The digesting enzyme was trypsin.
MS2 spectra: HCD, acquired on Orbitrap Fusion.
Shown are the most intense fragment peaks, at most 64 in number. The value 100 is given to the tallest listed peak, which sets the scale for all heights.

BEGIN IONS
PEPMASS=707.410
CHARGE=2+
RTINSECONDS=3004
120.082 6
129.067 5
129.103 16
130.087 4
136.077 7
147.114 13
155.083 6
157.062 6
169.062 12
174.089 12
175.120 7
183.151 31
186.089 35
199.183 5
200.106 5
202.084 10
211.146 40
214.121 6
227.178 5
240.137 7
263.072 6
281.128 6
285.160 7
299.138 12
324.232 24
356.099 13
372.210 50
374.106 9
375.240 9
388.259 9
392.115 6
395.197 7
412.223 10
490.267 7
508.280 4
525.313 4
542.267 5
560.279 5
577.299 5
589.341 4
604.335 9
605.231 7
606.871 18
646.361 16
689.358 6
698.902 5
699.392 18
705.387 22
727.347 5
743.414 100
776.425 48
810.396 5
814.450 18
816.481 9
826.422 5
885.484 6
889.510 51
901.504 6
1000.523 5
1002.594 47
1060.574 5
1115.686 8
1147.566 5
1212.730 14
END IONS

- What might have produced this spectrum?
  NSPIILATSEGAIK
P(correct): 99%

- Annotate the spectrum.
  889.510 → y9
776.425 → y8
1002.594 → y10
324.232 → int. PII
705.387 → y7
606.871 → y12++
129.103 → y1-H2O
1212.730 → y12
147.114 → y1
299.138 → b3
174.089 → a2
202.084 → b2
412.223 → b4
388.259 → y4
604.335 → y6
1115.686 → y11
395.197 → b4-NH3
281.128 → b3-H2O
698.902 → prec-NH3++
508.280 → b5-NH3
525.313 → b5
130.087 → y1-NH3

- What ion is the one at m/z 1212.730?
  You are looking at y12 at m/z 1212.730, which corresponds to the last 12 residues (PIILATSEGAIK), charge 1+.